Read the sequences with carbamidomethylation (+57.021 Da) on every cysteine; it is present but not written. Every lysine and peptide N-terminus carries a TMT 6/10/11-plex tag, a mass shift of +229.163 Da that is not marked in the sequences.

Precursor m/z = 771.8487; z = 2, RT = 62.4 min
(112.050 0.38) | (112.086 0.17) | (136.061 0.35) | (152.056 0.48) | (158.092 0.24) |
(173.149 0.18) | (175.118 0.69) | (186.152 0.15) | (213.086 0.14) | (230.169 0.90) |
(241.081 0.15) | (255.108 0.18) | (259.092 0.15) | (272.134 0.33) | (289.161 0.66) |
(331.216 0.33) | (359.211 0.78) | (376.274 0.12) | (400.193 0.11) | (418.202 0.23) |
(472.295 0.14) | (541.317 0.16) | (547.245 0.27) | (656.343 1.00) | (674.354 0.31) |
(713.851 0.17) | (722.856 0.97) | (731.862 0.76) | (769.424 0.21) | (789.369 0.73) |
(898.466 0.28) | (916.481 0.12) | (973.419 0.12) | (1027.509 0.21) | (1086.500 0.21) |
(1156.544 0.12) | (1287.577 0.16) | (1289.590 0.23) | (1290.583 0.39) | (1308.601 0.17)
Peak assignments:
| m/z | ion |
|---|---|
| 175.118 | y1 +R |
| 289.161 | y2 +N |
| 418.202 | y3 +E |
| 547.245 | y4 +E |
| 789.369 | y6 +LE |
| 359.211 | b1 +E |
| 472.295 | b2 +L |
| 158.092 | y1-17 |
| 272.134 | y2-17 |
| 400.193 | y3-18 |
| 973.419 | y8-98 |
| 1086.500 | y9-98 |
| 541.317 | b3-98 |
| 656.343 | b4-98 |
| 769.424 | b5-98 |
| 898.466 | b6-98 |
| 1027.509 | b7-98 |
| 1156.544 | b8-98 |
| 331.216 | a1 |
| 722.856 | precursor-98^2+ |
| 241.081 | int(EE-18) |
| 259.092 | int(EE) |
| 112.086 | Imm-R-17 |
| 230.169 | tag ion |
Candidates: {"ELS(+79.97)DLEEENR": "almost certain, 99%"}
Matched intensity: 68%
Bonds covered: 7 of 9
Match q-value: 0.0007
From protein: Cytospin-B (SPECC1, Q5M775)
Position in protein: 239-248
Organism: Homo sapiens

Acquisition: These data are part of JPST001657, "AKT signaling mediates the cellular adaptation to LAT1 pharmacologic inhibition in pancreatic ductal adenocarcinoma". organism=Homo sapiens. The protease used was trypsin. The spectra were recorded on Q Exactive.